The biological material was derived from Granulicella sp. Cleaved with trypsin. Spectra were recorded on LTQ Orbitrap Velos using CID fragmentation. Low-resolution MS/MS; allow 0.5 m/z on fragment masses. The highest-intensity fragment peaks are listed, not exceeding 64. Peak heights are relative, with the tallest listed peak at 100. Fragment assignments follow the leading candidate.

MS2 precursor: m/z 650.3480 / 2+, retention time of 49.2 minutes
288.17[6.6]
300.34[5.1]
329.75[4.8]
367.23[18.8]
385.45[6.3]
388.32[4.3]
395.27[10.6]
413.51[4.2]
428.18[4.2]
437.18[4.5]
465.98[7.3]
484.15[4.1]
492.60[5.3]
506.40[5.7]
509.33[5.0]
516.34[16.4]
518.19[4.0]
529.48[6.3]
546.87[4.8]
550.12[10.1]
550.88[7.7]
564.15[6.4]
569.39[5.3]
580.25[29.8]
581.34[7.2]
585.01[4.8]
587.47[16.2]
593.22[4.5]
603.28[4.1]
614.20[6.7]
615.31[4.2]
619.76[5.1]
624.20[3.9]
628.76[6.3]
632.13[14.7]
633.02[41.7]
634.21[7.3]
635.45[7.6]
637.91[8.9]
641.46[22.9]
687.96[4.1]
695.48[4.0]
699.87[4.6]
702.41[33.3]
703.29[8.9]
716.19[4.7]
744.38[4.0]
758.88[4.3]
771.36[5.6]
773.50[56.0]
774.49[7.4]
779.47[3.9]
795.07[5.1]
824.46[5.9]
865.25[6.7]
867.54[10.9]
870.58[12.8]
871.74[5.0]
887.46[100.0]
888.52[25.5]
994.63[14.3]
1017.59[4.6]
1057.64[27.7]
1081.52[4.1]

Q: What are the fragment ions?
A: 887.46 (y8) | 773.50 (y7) | 702.41 (y6) | 1057.64 (y10) | 888.52 (y8 13C) | 641.46 (prec-H2O^2) | 516.34 (y4) | 587.47 (y5) | 994.63 (b10-H2O) | 395.27 (b4-H2O) | 703.29 (y6 13C) | 774.49 (y7 13C) | 288.17 (y2) | 569.39 (y5-H2O) | 300.34 (b3) | 509.33 (b5-H2O)

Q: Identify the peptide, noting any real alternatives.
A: ELGINADAEVIR 99%